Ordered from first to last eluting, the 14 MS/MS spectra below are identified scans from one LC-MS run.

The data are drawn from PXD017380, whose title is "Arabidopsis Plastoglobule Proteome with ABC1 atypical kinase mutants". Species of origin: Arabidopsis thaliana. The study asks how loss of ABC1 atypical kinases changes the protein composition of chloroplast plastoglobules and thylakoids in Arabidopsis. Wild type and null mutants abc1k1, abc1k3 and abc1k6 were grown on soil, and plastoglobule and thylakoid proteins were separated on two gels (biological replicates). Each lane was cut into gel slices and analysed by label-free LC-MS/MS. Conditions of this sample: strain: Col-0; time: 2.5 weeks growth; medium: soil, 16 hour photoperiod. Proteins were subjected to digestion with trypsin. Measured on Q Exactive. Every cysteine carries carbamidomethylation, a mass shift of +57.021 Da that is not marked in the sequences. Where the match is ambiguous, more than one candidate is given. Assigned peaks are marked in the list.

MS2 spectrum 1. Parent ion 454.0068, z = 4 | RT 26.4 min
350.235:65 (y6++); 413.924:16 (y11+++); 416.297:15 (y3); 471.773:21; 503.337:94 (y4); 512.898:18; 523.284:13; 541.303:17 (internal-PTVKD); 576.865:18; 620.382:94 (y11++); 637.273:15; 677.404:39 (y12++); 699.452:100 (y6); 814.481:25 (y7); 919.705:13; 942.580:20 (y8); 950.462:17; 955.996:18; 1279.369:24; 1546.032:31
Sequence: FQSPNPTVKDPVSIKR, fairly confident
Chemical formula: C81H133N23O24; Theoretical neutral mass: 1811.9894 Da; Error: +4.8 ppm; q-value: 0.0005; Neutral mass: 1811.998 Da

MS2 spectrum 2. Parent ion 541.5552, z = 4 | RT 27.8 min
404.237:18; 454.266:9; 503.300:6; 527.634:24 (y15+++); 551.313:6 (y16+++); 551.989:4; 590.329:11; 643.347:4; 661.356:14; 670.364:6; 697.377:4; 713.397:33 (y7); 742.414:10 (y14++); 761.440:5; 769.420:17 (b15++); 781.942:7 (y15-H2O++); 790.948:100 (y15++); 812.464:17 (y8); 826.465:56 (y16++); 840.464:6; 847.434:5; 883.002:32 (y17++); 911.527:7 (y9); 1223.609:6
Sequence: NQGVIAPTDRTVVVSTAHGLK, fairly confident
Chemical formula: C93H159N29O30; Theoretical neutral mass: 2162.1808 Da; Error: +5.0 ppm; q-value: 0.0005; Neutral mass: 2162.192 Da

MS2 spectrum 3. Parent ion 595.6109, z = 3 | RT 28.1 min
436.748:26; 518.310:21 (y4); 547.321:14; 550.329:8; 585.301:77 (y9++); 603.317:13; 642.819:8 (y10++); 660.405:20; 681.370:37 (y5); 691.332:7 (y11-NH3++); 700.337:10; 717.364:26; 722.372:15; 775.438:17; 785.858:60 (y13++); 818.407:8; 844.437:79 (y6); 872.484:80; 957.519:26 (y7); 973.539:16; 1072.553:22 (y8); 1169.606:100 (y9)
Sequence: DVGDNDPDIYYTNRK, confident
Chemical formula: C76H113N21O29; Theoretical neutral mass: 1783.8013 Da; Error: +5.4 ppm; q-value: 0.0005; Neutral mass: 1783.811 Da

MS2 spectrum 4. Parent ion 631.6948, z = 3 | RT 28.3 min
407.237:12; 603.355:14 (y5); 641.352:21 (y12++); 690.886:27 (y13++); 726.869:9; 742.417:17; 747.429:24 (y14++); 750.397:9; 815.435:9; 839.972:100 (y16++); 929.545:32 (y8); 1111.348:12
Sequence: TLGQLVSGHAPTKPVYPK, fairly confident
Chemical formula: C87H141N23O24; Theoretical neutral mass: 1892.0520 Da; Error: +5.6 ppm; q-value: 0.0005; Neutral mass: 1892.063 Da

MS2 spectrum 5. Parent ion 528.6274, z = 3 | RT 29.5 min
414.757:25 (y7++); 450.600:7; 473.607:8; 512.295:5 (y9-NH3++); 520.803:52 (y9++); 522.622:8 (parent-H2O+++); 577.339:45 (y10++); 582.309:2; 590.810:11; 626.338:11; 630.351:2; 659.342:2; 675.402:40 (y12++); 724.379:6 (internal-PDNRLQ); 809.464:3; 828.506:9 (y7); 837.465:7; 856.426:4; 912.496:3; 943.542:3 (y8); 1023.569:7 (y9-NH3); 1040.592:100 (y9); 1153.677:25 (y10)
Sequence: M(ox)SPVLPDNRLQIGK, fairly confident
Chemical formula: C68H118N20O21S; Theoretical neutral mass: 1582.8501 Da; Error: +6.5 ppm; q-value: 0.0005; Neutral mass: 1582.860 Da

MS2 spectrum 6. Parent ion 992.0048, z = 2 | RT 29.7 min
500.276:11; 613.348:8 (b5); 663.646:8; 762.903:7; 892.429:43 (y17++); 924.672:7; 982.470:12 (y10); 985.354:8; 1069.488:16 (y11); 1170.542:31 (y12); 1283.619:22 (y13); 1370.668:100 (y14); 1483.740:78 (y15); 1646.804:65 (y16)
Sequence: AKHYLSLTSGGLGAYSDSR, fairly confident
Chemical formula: C86H135N25O29; Theoretical neutral mass: 1981.9858 Da; Error: +4.7 ppm; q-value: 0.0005; Neutral mass: 1981.995 Da

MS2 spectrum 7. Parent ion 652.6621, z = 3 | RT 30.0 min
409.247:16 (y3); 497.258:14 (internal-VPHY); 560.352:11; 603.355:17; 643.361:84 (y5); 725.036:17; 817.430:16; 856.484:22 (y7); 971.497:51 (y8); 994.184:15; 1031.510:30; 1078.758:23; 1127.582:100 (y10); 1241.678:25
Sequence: VQEAAGCLGVDNVPHYVK, fairly confident
Chemical formula: C85H134N24O27S; Theoretical neutral mass: 1954.9571 Da; Error: +3.8 ppm; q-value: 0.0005; Neutral mass: 1954.964 Da

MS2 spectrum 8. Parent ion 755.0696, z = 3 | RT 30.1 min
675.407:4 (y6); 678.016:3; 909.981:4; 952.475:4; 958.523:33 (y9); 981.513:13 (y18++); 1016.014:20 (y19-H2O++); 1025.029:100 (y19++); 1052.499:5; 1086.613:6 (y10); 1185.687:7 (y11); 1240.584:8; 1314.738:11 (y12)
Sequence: TLSGSNFEIEVKPADKVSDVK, fairly confident
Chemical formula: C99H163N25O35; Theoretical neutral mass: 2262.1743 Da; Error: +5.6 ppm; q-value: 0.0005; Neutral mass: 2262.187 Da

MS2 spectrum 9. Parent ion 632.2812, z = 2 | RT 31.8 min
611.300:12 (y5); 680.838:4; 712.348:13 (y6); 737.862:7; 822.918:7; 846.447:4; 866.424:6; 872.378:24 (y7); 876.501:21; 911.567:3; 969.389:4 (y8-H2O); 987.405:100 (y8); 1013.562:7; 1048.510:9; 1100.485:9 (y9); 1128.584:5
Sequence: YIDCTGMTFR, confident
Chemical formula: C54H82N14O17S2; Theoretical neutral mass: 1262.5424 Da; Error: +4.3 ppm; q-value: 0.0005; Neutral mass: 1262.548 Da

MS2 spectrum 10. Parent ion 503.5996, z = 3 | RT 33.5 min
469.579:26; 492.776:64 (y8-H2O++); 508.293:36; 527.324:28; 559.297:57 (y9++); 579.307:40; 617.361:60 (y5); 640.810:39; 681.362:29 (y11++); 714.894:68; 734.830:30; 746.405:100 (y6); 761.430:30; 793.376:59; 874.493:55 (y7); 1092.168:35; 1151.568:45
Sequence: FMLDQKELELSR, fairly confident
Chemical formula: C66H109N17O21S; Theoretical neutral mass: 1507.7705 Da; Error: +4.3 ppm; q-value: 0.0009; Neutral mass: 1507.777 Da

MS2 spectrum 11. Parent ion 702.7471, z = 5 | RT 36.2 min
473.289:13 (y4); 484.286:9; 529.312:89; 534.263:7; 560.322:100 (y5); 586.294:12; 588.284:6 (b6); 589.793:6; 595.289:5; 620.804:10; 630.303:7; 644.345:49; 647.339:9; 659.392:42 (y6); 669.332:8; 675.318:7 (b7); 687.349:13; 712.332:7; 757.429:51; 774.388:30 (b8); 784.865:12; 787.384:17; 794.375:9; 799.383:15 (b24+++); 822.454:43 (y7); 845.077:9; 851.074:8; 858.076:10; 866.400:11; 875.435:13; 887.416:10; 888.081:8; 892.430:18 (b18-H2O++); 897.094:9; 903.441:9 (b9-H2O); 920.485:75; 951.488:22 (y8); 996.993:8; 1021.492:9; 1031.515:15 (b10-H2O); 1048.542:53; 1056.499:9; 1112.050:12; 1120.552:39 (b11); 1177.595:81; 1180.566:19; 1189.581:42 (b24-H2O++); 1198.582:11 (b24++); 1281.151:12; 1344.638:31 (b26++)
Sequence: GKGMVDSVFQAPMGTGTHHAVLSSYEYVSQGLR, fairly confident
Chemical formula: C153H237N43O48S2; Theoretical neutral mass: 3508.6868 Da; Error: +3.5 ppm; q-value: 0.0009; Neutral mass: 3508.699 Da

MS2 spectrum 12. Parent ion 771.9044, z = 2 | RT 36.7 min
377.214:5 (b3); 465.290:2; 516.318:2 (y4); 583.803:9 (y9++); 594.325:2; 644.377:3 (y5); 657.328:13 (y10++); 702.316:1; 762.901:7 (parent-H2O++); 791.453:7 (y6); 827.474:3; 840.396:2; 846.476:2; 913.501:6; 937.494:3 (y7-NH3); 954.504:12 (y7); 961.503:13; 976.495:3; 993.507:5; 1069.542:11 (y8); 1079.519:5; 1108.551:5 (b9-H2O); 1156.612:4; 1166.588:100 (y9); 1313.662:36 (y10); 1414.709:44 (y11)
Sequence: KTFPDYFQVLER, confident
Chemical formula: C73H107N17O20; Theoretical neutral mass: 1541.7878 Da; Error: +4.2 ppm; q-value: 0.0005; Neutral mass: 1541.794 Da

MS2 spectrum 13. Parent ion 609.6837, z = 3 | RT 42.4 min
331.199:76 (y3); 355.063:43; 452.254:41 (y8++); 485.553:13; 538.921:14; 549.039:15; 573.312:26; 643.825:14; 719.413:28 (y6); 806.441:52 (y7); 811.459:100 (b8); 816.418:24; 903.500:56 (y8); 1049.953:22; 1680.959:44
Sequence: LPLITTGDLPSFLQPSK, fairly confident
Chemical formula: C85H139N19O25; Theoretical neutral mass: 1826.0190 Da; Error: +5.6 ppm; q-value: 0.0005; Neutral mass: 1826.029 Da

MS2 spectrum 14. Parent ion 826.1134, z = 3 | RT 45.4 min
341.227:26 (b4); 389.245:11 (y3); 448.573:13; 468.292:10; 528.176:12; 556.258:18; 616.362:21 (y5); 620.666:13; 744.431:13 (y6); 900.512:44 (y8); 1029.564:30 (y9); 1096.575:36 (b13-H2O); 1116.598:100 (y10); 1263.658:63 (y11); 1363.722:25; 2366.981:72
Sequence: AGVLVGTGMGGLTVFSEGVQNLIEK, fairly confident
Chemical formula: C109H182N28O35S; Theoretical neutral mass: 2475.3043 Da; Error: +5.7 ppm; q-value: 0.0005; Neutral mass: 2475.318 Da